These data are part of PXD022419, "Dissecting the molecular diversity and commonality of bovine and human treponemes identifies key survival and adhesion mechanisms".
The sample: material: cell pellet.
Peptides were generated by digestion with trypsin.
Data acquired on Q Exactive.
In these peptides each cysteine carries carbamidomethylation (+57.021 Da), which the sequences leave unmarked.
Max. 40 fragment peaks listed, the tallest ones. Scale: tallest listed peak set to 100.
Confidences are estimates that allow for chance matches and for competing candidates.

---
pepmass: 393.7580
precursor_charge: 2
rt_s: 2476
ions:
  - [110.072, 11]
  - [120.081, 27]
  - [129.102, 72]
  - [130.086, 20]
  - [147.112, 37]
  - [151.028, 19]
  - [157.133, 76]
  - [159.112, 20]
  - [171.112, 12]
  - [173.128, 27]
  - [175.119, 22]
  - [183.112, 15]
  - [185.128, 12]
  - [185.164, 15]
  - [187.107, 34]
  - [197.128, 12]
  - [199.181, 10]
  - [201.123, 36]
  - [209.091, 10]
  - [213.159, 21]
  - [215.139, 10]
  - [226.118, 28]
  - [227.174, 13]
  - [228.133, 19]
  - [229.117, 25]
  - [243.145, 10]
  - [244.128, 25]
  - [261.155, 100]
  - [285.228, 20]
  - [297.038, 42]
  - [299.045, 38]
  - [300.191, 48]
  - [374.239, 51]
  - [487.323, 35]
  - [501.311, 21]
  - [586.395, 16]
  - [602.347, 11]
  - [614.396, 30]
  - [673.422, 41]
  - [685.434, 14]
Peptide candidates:
1. ISVLLNK, 0.99
Molecular formula: C36H67N9O10
Theoretical neutral mass: 785.5011 Da
Precursor mass error: +0.5 ppm
Explained intensity: 60%
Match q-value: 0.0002
Order taken from the database: none
Ions assigned: 129.10: y(1)-H2O; 130.09: y(1)-NH3; 147.11: y(1); 159.11: int(SV-CO); 173.13: a(2); 183.11: b(2)-H2O; 185.16: int(VL-CO); 187.11: int(SV); 199.18: int(LL-CO); 201.12: b(2); 213.16: int(VL); 227.17: int(LL); 228.13: int(LN); 243.15: y(2)-H2O; 244.13: y(2)-NH3; 261.16: y(2); 300.19: b(3); 374.24: y(3); 487.32: y(4); 586.40: y(5); 673.42: y(6)